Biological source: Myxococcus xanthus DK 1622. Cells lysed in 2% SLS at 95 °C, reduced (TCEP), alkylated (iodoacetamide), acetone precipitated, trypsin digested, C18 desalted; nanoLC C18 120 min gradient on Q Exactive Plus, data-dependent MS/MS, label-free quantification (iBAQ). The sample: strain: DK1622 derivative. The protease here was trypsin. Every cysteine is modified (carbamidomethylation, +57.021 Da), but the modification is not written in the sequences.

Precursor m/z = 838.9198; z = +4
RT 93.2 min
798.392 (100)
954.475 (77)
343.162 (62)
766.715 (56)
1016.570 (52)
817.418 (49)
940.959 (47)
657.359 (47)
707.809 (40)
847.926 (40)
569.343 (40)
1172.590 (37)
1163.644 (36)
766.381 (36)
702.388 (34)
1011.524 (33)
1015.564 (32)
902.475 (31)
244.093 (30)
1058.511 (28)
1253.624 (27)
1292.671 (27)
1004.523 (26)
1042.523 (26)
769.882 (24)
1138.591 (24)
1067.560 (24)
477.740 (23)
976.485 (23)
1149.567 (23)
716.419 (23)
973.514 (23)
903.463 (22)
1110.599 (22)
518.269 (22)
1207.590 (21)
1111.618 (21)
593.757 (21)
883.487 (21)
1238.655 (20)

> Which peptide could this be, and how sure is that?
VQDLYAIHAVQYAGEVGGEVDALHDALNTAGR
Reliability: 0.99

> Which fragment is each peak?
int QD 244.093
b(3)+ 343.162
y(9)++ 477.740
y(5)+ 518.269
y(7)+ 702.388
y(15)++ 769.882
y(16)++ 798.392
y(8)+ 817.418
y(17)++ 847.926
y(19)++ 940.959
y(9)+ 954.475
y(20)++ 976.485
b(9)+ 1011.524
y(30)+++ 1042.523
y(10)+ 1067.560
b(10)+ 1110.599
y(11)+ 1138.591
b(11)+ 1238.655
y(12)+ 1253.624

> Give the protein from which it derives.
Uncharacterized protein (MXAN_4023, Q1D571), residues 134 to 165.